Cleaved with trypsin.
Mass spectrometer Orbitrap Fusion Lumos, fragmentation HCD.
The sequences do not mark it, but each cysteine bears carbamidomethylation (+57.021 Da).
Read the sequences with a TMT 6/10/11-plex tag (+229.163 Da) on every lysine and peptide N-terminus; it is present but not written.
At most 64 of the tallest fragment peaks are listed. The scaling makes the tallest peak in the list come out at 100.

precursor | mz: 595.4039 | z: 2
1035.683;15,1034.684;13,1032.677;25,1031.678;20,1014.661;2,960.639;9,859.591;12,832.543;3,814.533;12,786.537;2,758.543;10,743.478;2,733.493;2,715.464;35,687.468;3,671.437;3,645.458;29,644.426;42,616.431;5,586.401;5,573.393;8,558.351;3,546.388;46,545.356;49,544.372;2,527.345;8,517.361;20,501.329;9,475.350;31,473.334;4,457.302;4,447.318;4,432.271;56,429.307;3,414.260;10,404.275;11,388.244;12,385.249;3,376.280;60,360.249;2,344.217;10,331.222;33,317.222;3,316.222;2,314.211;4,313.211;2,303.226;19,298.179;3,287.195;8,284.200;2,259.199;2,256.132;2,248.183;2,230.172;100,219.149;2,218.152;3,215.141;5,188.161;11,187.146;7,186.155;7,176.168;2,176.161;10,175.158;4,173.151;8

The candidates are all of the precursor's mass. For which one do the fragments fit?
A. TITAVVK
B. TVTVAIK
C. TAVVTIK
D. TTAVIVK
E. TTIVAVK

E, which is TTIVAVK. b and y ions matched to peaks: 8 for A, 4 for B, 5 for C, 8 for D and 12 for E.

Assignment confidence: 0.99
Labelled peaks:
  187.15 int TI-CO
  215.14 int TI
  230.17 intact tag
  284.20 int IVA
  303.23 a1
  314.21 int TIV
  331.22 b1
  376.28 y1
  385.25 int TIVA
  404.28 a2
  414.26 b2-H2O
  432.27 b2
  475.35 y2
  517.36 a3
  527.35 b3-H2O
  545.36 b3
  546.39 y3
  586.40 precursor-H2O++
  616.43 a4
  644.43 b4
  645.46 y4
  687.47 a5
  715.46 b5
  758.54 y5
  786.54 a6
  814.53 b6
  859.59 y6